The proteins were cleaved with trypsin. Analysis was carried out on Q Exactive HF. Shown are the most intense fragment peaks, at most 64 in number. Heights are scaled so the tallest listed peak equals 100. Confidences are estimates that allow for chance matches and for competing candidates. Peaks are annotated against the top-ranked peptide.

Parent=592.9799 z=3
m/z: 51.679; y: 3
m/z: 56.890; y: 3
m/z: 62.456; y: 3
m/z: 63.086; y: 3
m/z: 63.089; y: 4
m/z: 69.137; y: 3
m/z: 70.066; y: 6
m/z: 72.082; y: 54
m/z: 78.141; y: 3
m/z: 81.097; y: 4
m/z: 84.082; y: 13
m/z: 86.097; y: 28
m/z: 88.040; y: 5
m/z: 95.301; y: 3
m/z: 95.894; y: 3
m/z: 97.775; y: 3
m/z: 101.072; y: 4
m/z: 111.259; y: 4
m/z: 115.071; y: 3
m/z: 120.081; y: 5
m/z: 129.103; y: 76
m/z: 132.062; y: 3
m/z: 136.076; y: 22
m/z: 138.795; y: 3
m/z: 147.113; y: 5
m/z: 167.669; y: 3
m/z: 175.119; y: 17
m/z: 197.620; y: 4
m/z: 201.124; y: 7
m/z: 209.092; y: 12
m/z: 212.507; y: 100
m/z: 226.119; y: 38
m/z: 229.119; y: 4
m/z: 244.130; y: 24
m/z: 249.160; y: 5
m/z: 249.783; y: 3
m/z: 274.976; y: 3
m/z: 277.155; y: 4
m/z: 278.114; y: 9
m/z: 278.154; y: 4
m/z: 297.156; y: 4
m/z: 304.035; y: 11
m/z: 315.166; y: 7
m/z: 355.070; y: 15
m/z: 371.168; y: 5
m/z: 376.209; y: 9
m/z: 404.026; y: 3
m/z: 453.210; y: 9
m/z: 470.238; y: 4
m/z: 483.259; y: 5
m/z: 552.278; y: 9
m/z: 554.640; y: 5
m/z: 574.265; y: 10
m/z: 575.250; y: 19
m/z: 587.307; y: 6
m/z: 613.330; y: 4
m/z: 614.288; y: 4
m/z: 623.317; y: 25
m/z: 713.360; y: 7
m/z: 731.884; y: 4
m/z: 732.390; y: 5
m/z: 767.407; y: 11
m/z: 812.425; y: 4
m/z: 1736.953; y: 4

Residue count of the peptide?
The peptide is 16 residues long.

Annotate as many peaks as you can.
175.119 is y1, 453.210 is y3, 552.278 is y4, 623.317 is y5, 376.209 is y6++, 483.259 is y8++, 731.884 is y13++, 767.407 is y14++, 554.640 is y15+++, 244.130 is b2, 315.166 is b3, 614.288 is b6, 713.360 is b7, 812.425 is b8, 613.330 is b12++, 226.119 is b2-H2O, 297.156 is b3-H2O, 88.040 is a1, 587.307 is prec-NH3+++, 371.168 is ANNA internal, 72.082 is immonium V, 84.082 is immonium K-NH3, 136.076 is immonium Y, 732.390 is y13++ isotope

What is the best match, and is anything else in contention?
DKANNAVVVDKAVYDR
Est. probability: 99%